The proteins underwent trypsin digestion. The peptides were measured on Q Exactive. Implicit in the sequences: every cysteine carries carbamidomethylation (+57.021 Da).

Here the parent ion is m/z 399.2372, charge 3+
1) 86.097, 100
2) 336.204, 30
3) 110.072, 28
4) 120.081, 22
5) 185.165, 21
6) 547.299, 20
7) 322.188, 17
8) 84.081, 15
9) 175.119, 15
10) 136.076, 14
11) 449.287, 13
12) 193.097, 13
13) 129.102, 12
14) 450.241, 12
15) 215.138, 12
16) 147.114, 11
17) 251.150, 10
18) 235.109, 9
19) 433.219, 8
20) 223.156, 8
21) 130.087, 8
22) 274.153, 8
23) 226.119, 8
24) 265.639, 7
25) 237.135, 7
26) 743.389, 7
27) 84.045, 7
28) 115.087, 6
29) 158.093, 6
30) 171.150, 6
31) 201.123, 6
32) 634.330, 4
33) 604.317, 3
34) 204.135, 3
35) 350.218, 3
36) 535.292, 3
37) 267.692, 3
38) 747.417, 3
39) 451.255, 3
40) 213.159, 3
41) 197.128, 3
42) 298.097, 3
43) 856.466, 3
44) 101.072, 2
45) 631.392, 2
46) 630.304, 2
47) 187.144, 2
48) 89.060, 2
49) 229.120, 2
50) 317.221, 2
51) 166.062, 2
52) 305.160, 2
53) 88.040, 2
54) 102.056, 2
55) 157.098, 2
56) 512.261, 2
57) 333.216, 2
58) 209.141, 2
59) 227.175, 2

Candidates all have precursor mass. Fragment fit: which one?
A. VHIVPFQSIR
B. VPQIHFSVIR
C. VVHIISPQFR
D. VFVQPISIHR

C. b and y ion matches: 5 for A, 2 for B, 8 for C and 1 for D.

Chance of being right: 99%
What each peak is: 84.045 = imm(Q-NH3); 86.097 = imm(L/I); 101.072 = imm(Q); 110.072 = imm(H); 120.081 = imm(F); 158.093 = y1-NH3; 171.150 = a2; 175.119 = y1; 201.123 = IS internal; 209.141 = VH-CO internal; 223.156 = HI-CO internal; 226.119 = PQ internal; 227.175 = II internal; 237.135 = VH internal; 251.150 = HI internal; 265.639 = y4-NH3 2+; 274.153 = y4 2+; 305.160 = y2-NH3; 322.188 = y2; 336.204 = b3; 350.218 = VHI internal; 433.219 = y3-NH3; 449.287 = b4; 547.299 = y4; 631.392 = b6-H2O; 634.330 = y5; 747.417 = y6